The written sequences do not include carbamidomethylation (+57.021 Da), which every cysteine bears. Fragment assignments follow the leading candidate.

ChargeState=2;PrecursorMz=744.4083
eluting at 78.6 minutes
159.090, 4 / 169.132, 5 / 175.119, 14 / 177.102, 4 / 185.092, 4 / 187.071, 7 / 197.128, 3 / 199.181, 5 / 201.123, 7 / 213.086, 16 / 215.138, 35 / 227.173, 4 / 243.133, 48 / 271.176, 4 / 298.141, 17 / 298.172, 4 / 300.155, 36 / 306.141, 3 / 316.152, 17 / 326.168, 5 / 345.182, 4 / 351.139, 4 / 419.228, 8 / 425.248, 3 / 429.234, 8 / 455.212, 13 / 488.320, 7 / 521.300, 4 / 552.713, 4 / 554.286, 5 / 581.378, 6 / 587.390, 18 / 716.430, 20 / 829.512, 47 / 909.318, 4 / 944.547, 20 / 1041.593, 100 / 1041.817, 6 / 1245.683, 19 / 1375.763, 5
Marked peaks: y1 +R (175.119), y4 +SII (488.320), y5 +V (587.390), y6 +E (716.430), y7 +L (829.512), y8 +D (944.547), y9 +P (1041.593), y9^2 (521.300), y11 +GF (1245.683), b2 +LE (243.133), b3 +G (300.155), y2-NH3 (271.176), a2 (215.138), internal PD-CO (185.092), internal EG (187.071), internal II-CO (199.181), internal SI (201.123), internal PD (213.086), internal II (227.173), internal EVS-H2O (298.141), internal EVS (316.152), internal LEVS (429.234), internal PDLE (455.212), internal PDLEV (554.286)
First choice: LEGFPDLEVSIIR
Estimated probability: 0.99
Alternative assignments: none in contention
Modified residues: none; Elemental formula: C68H110N16O21; Calculated mass: 1486.8031 Da; Explained intensity: 87%; Cleavages seen: 9 of 12; Protein match: PWWP domain-containing protein2 (MMYC01_200511, A0A175WH88); Position in protein: 449-461; Taxon: Madurella mycetomatis; Precursor neutral mass: 1486.802 Da; Order taken from the database: L1-E2, S10-I12

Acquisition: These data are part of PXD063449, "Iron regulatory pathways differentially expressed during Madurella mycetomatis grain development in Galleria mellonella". Species of origin: Madurella mycetomatis. Experimental condition: strain: MM55; material: mycelia; treatment: iron limitation; time: 7 days; medium: iron-deplete yeast nitrogen base with glucose and glutamine, pH 6.5; extract: SDS lysate, FASP tryptic digest. Digestion: trypsin. The spectra come from Q Exactive, and fragmentation was by HCD.